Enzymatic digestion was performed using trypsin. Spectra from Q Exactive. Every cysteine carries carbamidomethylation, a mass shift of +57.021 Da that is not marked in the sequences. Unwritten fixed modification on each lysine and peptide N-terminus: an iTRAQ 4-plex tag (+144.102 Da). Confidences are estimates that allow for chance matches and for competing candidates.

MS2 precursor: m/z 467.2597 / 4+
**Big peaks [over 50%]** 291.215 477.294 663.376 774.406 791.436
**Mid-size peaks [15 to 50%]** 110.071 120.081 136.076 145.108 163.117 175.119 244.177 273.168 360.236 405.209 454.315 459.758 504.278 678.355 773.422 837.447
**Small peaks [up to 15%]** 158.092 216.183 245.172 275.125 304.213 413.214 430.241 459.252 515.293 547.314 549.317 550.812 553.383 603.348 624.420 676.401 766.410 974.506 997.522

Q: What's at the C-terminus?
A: Arginine, R.

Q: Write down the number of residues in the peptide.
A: Length: 15 residues.

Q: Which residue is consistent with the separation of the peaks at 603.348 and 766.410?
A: Delta = 163.062; match: tyrosine (Y) (residue mass 163.063).

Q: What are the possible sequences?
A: {"VPLVAMHHAYVVTER": 0.99}

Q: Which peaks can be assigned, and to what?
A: 110.07 is imm(H) | 136.08 is imm(Y) | 145.11 is whole tag | 158.09 is y1-NH3 | 175.12 is y1 | 216.18 is a1 | 244.18 is b1 | 405.21 is y3 | 454.32 is b3 | 504.28 is y4 | 515.29 is b8++ | 550.81 is b9++ | 553.38 is b4 | 603.35 is y5 | 624.42 is b5 | 766.41 is y6 | 837.45 is y7 | 974.51 is y8

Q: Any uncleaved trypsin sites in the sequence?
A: Zero missed sites.

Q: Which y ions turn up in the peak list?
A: y1, y3, y4, y5, y6, y7 and y8.